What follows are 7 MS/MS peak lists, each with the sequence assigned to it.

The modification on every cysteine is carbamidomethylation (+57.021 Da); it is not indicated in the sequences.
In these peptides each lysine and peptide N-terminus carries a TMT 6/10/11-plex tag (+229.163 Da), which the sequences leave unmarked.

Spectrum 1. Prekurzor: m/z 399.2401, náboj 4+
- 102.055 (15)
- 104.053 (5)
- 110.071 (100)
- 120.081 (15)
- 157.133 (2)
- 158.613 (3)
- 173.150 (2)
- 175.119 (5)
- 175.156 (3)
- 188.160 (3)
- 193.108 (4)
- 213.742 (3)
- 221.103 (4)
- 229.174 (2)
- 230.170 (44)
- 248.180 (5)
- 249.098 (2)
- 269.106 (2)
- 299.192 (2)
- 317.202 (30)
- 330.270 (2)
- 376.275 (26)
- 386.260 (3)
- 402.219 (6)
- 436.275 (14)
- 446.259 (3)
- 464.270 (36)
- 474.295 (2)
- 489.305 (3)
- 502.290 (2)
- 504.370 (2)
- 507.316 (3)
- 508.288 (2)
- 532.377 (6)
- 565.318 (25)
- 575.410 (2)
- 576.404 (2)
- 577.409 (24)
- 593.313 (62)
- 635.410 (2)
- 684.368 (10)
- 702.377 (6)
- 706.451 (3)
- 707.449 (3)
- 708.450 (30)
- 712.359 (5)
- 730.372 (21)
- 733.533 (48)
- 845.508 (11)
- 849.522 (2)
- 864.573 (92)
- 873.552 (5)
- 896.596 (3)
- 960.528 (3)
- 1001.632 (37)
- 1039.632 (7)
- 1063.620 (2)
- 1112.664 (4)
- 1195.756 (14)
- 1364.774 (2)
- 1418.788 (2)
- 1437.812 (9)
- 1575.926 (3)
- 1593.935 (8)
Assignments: [(376.28, "y1+ +K"), (733.53, "y2+ +K"), (864.57, "y3+ +M"), (1001.63, "y4+ +H"), (317.20, "b1+ +S"), (464.27, "b2+ +F"), (593.31, "b3+ +E"), (730.37, "b4+ +H"), (1112.66, "y5-H2O+"), (446.26, "b2-H2O+"), (712.36, "b4-H2O+"), (436.28, "a2+"), (565.32, "a3+"), (702.38, "a4+"), (1593.94, "parent+"), (269.11, "int(HM)"), (489.31, "int(MK)"), (102.06, "Imm-E"), (104.05, "Imm-M"), (110.07, "Imm-H"), (120.08, "Imm-F"), (230.17, "tag ion")]
Candidate peptides:
1. SFEHMKK - 0.99
Modifications: only the fixed ones; Protein: Glucosamine 6-phosphate N-acetyltransferase (GNPNAT1, Q96EK6); Residues: 74-80; Precursor neutral mass: 1592.931 Da; Stretches of unproven order: none

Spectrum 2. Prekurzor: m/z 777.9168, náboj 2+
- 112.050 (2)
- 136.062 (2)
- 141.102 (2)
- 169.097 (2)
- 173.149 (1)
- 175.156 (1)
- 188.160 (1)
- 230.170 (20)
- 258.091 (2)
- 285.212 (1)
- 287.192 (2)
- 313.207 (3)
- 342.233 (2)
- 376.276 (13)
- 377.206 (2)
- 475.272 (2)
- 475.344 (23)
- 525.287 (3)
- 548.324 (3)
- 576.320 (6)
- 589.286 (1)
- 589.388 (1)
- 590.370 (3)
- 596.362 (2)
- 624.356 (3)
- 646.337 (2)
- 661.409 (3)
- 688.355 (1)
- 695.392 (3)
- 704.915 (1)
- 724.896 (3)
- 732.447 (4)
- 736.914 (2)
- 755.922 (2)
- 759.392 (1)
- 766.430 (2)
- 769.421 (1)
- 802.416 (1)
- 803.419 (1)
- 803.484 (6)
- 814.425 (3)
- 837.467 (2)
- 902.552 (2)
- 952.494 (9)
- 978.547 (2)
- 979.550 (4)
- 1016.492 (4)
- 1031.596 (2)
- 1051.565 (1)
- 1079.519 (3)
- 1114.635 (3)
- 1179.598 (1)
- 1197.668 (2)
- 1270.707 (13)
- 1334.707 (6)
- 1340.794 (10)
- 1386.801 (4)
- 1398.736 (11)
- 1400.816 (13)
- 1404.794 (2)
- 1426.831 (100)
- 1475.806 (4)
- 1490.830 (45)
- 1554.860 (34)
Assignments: [(376.28, "y1+ +K"), (475.34, "y2+ +V"), (590.37, "y3+ +D"), (661.41, "y4+ +A"), (732.45, "y5+ +A"), (803.48, "y6+ +A"), (902.55, "y7+ +V"), (1031.60, "y8+ +E"), (377.21, "b1+ +M(+15.99)"), (1114.64, "y9-CH4SO+"), (589.29, "b3-CH4SO+"), (688.36, "b4-CH4SO+"), (759.39, "b5-CH4SO+"), (1016.49, "b8-CH4SO+"), (230.17, "tag ion")]
Candidate peptides:
1. M(+15.99)M(+15.99)EVAAADVK - 0.90
Modifications: oxidation on M1 and oxidation on M2; Protein: Cytosolic non-specific dipeptidase (CNDP2, Q96KP4); Residues: 44-53; Precursor neutral mass: 1553.819 Da; Stretches of unproven order: none

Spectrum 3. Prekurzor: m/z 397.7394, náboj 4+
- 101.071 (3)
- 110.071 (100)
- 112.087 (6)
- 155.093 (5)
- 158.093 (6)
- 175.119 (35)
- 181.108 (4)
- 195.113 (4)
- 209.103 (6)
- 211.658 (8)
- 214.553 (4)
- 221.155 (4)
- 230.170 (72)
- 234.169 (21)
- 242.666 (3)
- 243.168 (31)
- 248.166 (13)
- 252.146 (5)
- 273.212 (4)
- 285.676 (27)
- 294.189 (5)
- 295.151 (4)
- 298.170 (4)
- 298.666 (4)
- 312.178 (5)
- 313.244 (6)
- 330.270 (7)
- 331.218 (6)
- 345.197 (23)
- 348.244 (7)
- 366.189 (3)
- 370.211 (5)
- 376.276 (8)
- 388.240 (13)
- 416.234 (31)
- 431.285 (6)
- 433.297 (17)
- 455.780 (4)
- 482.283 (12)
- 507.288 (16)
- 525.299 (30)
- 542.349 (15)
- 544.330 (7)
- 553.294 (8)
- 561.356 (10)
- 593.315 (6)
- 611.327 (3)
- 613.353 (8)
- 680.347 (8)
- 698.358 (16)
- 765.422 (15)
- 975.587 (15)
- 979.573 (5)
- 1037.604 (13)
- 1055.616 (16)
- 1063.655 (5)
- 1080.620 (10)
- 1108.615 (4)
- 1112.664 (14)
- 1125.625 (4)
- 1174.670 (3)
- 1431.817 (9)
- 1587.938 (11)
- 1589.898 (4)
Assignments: [(175.12, "y1+ +R"), (331.22, "y2+ +R"), (388.24, "y3+ +G"), (613.35, "y5+ +QP"), (975.59, "b5+"), (158.09, "y1-NH3+"), (298.67, "y5-NH3++"), (1587.94, "parent+"), (101.07, "Imm-Q"), (112.09, "Imm-R-NH3"), (230.17, "tag ion")]
Candidate peptides:
1. SVSKDQPGRR - 0.90
Modifications: only the fixed ones; Protein: Coiled-coil domain-containing protein 137 (CCDC137, Q6PK04); Residues: 215-224; Precursor neutral mass: 1586.928 Da; Stretches of unproven order: S1-D5, Q6-P7

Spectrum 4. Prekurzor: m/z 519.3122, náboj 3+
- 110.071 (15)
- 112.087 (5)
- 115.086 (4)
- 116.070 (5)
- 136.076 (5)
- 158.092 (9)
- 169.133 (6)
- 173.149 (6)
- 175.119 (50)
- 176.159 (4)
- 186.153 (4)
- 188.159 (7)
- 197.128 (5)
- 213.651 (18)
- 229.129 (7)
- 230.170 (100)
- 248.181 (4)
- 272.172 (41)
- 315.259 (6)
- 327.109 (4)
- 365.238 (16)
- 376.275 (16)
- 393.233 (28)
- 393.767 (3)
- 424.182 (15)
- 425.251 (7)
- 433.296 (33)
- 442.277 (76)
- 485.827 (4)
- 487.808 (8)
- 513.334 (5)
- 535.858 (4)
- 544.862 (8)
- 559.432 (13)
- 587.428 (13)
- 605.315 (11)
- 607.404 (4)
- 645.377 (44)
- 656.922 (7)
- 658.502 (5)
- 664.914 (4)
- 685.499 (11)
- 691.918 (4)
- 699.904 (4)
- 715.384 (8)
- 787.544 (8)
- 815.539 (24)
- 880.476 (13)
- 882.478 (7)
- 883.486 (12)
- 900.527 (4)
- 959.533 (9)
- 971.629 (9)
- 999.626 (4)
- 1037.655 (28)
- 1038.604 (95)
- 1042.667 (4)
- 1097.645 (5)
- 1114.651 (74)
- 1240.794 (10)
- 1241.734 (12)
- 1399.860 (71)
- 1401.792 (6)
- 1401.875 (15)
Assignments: [(175.12, "y1+ +R"), (442.28, "y4+ +PVA"), (587.43, "b1+ +K"), (815.54, "b3+ +VE"), (999.63, "b5+ +PS"), (1114.65, "b6+ +D"), (158.09, "y1-NH3+"), (229.13, "y2-NH3+"), (425.25, "y4-NH3+"), (559.43, "a1+"), (658.50, "a2+"), (787.54, "a3+"), (971.63, "a5+"), (112.09, "Imm-R-NH3"), (230.17, "tag ion")]
Candidate peptides:
1. KVEPSDPVAR - 0.98
Modifications: only the fixed ones; Protein: Transcription termination factor 2 (TTF2, Q9UNY4); Residues: 404-413; Precursor neutral mass: 1554.915 Da; Stretches of unproven order: V2-E3, P4-S5, P7-A9

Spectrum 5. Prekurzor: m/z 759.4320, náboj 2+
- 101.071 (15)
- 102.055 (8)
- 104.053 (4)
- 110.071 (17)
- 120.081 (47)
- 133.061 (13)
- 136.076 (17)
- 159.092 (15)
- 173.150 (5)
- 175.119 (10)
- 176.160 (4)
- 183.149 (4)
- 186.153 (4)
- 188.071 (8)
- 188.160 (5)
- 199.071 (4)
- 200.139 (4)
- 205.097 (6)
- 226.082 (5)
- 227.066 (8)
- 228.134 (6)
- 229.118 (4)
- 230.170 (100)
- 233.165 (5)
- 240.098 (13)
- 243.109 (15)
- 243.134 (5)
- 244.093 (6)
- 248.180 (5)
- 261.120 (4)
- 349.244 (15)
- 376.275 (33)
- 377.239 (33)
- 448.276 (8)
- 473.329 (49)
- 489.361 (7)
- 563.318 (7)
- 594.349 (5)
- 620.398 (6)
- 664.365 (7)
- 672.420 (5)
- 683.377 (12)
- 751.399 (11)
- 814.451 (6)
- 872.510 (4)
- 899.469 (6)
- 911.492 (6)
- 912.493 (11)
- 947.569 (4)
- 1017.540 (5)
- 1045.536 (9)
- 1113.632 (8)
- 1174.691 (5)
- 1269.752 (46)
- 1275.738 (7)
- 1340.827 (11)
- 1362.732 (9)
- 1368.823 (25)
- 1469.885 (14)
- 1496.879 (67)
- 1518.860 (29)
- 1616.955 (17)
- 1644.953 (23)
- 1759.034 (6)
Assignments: [(376.28, "y1+ +K"), (473.33, "y2+ +P"), (620.40, "y3+ +F"), (377.24, "b1+ +F"), (563.32, "b2+ +W"), (664.37, "b3+ +T"), (751.40, "b4+ +S"), (1045.54, "b6+ +FF"), (349.24, "a1+"), (1017.54, "a6+"), (120.08, "Imm-F"), (159.09, "Imm-W"), (230.17, "tag ion")]
Candidate peptides:
1. FWTSFFPK - 0.99
Modifications: only the fixed ones; Protein: Cholinesterase (BCHE, P06276); Residues: 549-556; Precursor neutral mass: 1516.849 Da; Stretches of unproven order: none

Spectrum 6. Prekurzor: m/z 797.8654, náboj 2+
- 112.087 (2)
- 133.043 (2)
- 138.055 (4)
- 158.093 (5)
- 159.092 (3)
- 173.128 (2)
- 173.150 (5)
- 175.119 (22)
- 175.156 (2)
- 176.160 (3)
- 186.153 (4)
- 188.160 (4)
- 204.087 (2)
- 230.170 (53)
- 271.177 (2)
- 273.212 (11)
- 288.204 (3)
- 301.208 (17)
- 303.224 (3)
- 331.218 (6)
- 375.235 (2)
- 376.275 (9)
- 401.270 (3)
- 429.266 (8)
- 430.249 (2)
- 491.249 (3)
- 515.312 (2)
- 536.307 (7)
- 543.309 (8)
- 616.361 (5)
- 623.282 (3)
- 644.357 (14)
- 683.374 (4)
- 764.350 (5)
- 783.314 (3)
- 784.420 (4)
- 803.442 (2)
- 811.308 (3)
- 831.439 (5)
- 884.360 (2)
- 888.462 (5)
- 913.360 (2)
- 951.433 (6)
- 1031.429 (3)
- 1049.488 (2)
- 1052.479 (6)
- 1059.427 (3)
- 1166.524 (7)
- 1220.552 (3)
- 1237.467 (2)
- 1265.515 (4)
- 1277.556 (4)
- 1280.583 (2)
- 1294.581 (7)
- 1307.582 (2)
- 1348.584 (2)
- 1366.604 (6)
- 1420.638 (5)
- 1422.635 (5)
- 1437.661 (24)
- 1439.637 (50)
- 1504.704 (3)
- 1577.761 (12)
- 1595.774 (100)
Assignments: [(376.28, "y1+ +K"), (536.31, "y2+ +C"), (683.37, "y3+ +F"), (784.42, "y4+ +T"), (331.22, "b1+ +T"), (491.25, "b2+ +C"), (811.31, "b4+ +CC"), (1059.43, "b6+ +TF"), (303.22, "a1+"), (623.28, "a3+"), (783.31, "a4+"), (1031.43, "a6+"), (133.04, "Imm-C(cam)"), (230.17, "tag ion")]
Candidate peptides:
1. TCCCTFCK - 0.90
Modifications: only the fixed ones; Protein: Collagen alpha-5(VI) chain (COL6A5, A8TX70); Residues: 1385-1392; Precursor neutral mass: 1593.716 Da; Stretches of unproven order: none

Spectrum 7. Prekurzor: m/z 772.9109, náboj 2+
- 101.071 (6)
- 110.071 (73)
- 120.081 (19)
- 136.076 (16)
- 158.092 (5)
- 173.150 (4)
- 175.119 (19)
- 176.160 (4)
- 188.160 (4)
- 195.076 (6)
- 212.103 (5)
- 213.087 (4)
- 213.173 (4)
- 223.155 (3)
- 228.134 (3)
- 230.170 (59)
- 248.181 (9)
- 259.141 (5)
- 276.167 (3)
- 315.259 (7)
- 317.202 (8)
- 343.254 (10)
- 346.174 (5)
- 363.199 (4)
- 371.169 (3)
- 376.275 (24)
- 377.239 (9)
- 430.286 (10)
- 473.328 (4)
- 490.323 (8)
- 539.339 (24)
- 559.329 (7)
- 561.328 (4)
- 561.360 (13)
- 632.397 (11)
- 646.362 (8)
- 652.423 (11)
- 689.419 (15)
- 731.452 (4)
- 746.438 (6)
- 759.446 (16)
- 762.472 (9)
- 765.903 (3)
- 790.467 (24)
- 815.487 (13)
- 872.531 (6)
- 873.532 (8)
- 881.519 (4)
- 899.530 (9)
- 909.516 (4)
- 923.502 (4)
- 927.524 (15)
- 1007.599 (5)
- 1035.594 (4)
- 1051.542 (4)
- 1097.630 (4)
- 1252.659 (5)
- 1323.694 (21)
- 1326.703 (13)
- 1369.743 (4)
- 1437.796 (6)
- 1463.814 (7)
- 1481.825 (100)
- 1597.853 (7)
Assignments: [(175.12, "y1+ +R"), (276.17, "y2+ +T"), (363.20, "y3+ +S"), (317.20, "b1+ +S"), (430.29, "b2+ +L"), (559.33, "b3+ +E"), (646.36, "b4+ +S"), (759.45, "b5+ +L"), (872.53, "b6+ +I"), (1035.59, "b7+ +Y"), (158.09, "y1-NH3+"), (259.14, "y2-NH3+"), (346.17, "y3-NH3+"), (1051.54, "y9-CH4SO+"), (731.45, "a5+"), (1007.60, "a7+"), (136.08, "Imm-Y"), (230.17, "tag ion")]
Candidate peptides:
1. SLESLIYM(+15.99)STR - 0.99
Modifications: oxidation on M8; Protein: Sciellin (SCEL, O95171); Residues: 289-299; Precursor neutral mass: 1543.807 Da; Stretches of unproven order: none

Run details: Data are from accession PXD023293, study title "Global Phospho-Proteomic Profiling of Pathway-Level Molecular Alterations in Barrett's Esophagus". In terms of species, the sample is from Homo sapiens. Protein digestion was performed with trypsin. Instrument used: Q Exactive HF-X. Multiply charged fragments may be listed at their singly charged m/z, since the data were charge-deconvoluted.